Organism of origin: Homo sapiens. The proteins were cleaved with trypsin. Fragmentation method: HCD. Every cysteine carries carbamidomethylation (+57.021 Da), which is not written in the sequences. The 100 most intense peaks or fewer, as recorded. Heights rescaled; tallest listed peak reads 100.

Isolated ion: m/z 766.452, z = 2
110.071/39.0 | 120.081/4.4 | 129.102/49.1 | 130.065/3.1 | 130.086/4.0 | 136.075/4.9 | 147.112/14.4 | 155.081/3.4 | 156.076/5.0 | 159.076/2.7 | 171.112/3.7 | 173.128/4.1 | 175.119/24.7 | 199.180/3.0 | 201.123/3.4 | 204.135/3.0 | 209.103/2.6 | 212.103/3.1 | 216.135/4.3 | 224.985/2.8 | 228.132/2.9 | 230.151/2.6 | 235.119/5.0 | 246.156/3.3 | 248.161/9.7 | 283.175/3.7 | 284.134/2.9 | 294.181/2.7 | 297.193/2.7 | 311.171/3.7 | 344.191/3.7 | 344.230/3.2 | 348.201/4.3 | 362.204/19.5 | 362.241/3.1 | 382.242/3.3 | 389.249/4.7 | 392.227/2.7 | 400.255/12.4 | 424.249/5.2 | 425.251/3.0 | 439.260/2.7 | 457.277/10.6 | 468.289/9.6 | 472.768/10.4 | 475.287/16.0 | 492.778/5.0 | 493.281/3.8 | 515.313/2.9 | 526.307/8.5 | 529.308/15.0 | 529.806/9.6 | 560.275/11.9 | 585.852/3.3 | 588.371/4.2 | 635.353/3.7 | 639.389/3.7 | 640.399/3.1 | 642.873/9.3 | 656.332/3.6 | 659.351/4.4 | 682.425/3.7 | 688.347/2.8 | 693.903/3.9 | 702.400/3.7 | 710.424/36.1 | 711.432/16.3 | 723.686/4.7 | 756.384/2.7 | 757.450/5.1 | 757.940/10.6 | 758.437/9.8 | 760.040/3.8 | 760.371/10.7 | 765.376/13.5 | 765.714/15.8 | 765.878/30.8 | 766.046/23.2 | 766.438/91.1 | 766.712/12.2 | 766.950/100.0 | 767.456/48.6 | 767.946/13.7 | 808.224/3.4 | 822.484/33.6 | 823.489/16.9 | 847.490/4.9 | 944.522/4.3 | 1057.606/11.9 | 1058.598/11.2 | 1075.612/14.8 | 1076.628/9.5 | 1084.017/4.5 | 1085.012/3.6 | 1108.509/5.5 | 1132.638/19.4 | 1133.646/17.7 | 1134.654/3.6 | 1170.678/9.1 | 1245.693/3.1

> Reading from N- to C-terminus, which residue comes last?
Lysine, symbol K.

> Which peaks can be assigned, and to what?
147.11 y1 +K
248.16 y2 +T
362.20 y3 +N
475.29 y4 +I
588.37 y5 +I
822.48 y7 +PH
1075.61 y10 +PGV
1132.64 y11 +G
702.40 y14^2+ +SAL
216.14 b2 +KS
400.26 b4 +AL
457.28 b5 +G
710.42 b8 +PGV
944.52 b10 +PH
472.77 b10^2+
1057.61 b11 +I
529.31 b11^2+
1170.68 b12 +I
585.85 b12^2+
642.87 b13^2+ +N
129.10 y1-18
130.09 y1-17
230.15 y2-18
344.19 y3-18
693.90 y14-17^2+
382.24 b4-18
439.26 b5-18
682.43 a8
757.45 parent-18^2+
757.94 parent-17^2+
155.08 GP internal
159.08 SA internal
171.11 LG internal
212.10 GPG internal
228.13 IN internal
235.12 PH internal
311.17 GPGV internal
348.20 PHI internal
110.07 H immonium
529.81 b11^2+ isotope
711.43 b8 isotope
758.44 parent-17^2+ isotope
823.49 y7 isotope
1133.65 y11 isotope
1134.65 y11 2nd isotope

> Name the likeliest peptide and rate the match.
KSALGPGVPHIINTK
Certainty: 99%

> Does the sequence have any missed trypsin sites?
Yes: after K1 (1 in all).